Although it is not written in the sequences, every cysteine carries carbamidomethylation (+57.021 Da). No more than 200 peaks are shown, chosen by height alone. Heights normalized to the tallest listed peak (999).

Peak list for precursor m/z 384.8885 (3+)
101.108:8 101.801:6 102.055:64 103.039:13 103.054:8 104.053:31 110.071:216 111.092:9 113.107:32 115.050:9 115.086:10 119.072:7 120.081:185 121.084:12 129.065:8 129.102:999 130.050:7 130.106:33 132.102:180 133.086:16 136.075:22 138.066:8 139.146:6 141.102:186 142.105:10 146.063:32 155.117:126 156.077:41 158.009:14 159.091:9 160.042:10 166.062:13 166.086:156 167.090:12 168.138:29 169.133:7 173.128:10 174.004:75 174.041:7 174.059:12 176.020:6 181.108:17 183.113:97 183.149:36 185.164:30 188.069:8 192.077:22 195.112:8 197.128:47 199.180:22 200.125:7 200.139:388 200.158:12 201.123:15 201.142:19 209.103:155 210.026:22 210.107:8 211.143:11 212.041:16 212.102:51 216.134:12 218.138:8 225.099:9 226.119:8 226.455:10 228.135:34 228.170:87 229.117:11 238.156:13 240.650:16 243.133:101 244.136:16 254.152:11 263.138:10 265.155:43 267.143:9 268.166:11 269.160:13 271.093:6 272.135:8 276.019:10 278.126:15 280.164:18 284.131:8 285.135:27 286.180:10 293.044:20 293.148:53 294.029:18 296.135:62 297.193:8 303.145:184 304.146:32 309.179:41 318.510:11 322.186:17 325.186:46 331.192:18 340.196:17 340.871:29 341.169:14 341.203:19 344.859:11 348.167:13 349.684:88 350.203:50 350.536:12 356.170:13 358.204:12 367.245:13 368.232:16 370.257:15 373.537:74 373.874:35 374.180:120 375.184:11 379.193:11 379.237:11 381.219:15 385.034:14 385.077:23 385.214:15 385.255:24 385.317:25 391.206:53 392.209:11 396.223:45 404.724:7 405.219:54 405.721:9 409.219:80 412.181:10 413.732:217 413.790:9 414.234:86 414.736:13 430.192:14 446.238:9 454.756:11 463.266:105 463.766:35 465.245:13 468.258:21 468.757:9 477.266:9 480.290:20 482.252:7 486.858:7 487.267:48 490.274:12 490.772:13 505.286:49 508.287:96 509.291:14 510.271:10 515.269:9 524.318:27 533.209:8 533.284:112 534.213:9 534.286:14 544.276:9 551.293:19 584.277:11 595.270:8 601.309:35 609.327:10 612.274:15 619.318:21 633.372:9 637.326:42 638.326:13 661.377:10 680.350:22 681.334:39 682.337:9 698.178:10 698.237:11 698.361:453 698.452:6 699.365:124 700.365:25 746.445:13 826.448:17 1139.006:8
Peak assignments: 698.361 y6; 200.139 a2; 413.732 y7^2; 110.071 imm(H); 120.081 imm(F); 303.145 y2; 166.086 y1; 699.365 y6+i; 374.180 y3; 533.284 PNIAH internal; 463.266 y8^2; 349.684 y6^2; 414.234 y7^2+i; 405.219 y7-17^2; 487.267 y4; 325.186 b6-17^2; 396.223 PNIA internal; 309.179 y8^3; 681.334 y6-17; 463.766 y8^2+i; 601.309 y5; 228.135 b2; 304.146 y2+i; 285.135 y2-18; 700.365 y6+2i; 201.142 a2+i; 322.186 IAH internal; 340.196 KPN internal; 534.286 PNIAH internal+i; 341.169 y6-17^2; 414.736 y7^2+2i; 356.170 y3-18; 121.084 imm(F)+i; 167.090 y1+i; 454.756 y8-17^2; 375.184 y3+i; 584.277 y5-17; 268.166 b5-17^2; 405.721 y7-17^2+i; 682.337 y6-17+i; 101.108 imm(K)
Top candidate: NIVKPNIAHF
Conf.: 99%
Elemental formula: C54H85N15O13; Theoretical neutral mass: 1151.6451 Da; Share of listed intensity explained: 41%; Backbone bonds with an ion: 8 of 9; Protein's organism: Homo sapiens

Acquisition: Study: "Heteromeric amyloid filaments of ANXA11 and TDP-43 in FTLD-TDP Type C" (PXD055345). The biological source of the sample is Homo sapiens. The sample: material: prefrontal cortex, sarkosyl-insoluble filament extract; clinical group: FTLD-TDP type C; extract: sarkosyl-insoluble, chymotrypsin digest; fraction: 1. Peptides were generated by digestion with chymotrypsin. Instrument: Q Exactive Plus (fragmentation by HCD).